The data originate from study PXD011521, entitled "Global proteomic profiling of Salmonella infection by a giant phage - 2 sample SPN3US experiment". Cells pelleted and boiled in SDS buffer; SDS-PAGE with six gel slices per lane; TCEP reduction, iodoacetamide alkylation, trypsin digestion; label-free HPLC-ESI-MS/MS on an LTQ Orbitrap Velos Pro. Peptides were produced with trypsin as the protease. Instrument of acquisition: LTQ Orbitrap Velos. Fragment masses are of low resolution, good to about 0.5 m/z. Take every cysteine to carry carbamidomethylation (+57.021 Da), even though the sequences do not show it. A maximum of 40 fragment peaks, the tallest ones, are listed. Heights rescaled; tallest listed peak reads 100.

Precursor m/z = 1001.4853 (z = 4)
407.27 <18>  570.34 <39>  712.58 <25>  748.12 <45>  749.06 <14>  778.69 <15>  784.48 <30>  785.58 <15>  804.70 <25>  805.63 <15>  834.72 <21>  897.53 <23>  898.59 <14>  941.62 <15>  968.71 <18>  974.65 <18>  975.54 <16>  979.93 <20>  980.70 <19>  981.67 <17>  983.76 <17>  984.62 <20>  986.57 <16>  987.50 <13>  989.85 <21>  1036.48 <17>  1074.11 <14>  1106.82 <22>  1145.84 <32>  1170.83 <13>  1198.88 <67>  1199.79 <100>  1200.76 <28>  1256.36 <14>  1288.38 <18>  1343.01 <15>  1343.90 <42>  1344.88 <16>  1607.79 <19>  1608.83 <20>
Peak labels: y3 +PYK 407.27, y4 +Y 570.34, y6 +DV 784.48, y7 +I 897.53, y21^2 1198.88, b13^2 712.58, b14^2 +A 748.12, b15 +L 1607.79, y6 isotope 785.58, y7 isotope 898.59, b15 isotope 1608.83
Putative IDs:
1. IAPIFFNTM[+15.9949]EDAGALPIEVDVSNLNM[+15.9949]GDVIDVYPYK (confidence 60%)
2. none of these (confidence 40%)